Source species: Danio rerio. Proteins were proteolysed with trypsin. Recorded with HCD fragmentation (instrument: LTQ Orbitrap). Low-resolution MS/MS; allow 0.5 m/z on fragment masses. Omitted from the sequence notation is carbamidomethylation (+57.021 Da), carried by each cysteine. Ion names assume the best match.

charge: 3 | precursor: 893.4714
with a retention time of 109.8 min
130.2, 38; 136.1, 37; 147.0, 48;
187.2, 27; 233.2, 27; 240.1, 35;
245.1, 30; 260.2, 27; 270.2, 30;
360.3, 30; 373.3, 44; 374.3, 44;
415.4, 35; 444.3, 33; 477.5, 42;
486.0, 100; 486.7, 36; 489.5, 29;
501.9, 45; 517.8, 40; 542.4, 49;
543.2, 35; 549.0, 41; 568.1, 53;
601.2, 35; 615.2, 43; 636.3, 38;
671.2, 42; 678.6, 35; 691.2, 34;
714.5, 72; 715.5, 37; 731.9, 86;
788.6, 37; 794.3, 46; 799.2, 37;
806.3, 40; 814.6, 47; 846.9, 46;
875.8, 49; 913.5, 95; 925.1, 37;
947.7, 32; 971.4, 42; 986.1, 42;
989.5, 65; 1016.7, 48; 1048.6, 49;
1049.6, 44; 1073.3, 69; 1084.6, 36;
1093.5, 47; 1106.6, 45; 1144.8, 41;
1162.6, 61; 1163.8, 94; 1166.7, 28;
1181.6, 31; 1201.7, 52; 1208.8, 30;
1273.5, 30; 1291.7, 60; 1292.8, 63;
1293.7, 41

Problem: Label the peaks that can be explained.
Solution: y1 +K = 147.0; y2 +I = 260.2; y3 +L = 373.3; y9 = 947.7; y10 +T = 1048.6; y11 +N = 1162.6; y12 +E = 1291.7; b2 +DE = 245.1; b5 +KEL = 615.2; b9 = 989.5; b11 +IV = 1201.7; y5-18^2 = 270.2; b3^2 or y3^2 = 187.2

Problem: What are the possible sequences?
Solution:
1. DEKELVTSSIVSVENTTDSSAILIK | firm, 99%